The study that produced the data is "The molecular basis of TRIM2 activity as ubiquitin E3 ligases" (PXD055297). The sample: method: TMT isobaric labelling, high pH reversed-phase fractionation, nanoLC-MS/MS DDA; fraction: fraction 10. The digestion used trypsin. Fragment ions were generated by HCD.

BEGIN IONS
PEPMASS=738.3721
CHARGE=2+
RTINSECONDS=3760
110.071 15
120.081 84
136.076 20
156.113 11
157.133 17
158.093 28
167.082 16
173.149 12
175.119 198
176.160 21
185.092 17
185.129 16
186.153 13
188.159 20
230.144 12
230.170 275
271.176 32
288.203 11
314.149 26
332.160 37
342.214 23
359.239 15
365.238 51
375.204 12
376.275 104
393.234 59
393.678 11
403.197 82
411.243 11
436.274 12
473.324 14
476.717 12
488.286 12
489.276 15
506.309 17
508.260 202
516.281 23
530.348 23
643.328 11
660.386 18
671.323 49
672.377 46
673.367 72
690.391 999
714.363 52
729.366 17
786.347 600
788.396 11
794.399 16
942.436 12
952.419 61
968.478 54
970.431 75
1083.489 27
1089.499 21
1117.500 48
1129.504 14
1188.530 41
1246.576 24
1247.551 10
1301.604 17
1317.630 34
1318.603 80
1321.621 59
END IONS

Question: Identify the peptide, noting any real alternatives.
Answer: [+229.1629]-YDYDPSFAIR (almost certain)

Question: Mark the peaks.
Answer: y1 at 175.119, y2 at 288.203, y3 at 359.239, y4 at 506.309, y6 at 690.391, y8 at 968.478, b1 at 393.234, b2 at 508.260, b3 at 671.323, b4 at 786.347, b6 at 970.431, b7 at 1117.500, b8 at 1188.530, b9 at 1301.604, y1-NH3 at 158.093, y2-NH3 at 271.176, y3-NH3 at 342.214, y4-NH3 at 489.276, y6-H2O at 672.377, y6-NH3 at 673.367, y7-NH3 at 788.396, b6-H2O at 952.419, a1 at 365.238, a3 at 643.328, a6 at 942.436, a7 at 1089.499, parent-H2O++ at 729.366, AI-CO internal at 157.133, PS-H2O internal at 167.082, PS internal at 185.092, AI internal at 185.129, PSF-H2O internal at 314.149, PSF internal at 332.160, PSFA internal at 403.197, PSFAI internal at 516.281, F immonium at 120.081, Y immonium at 136.076, cleaved tag at 230.170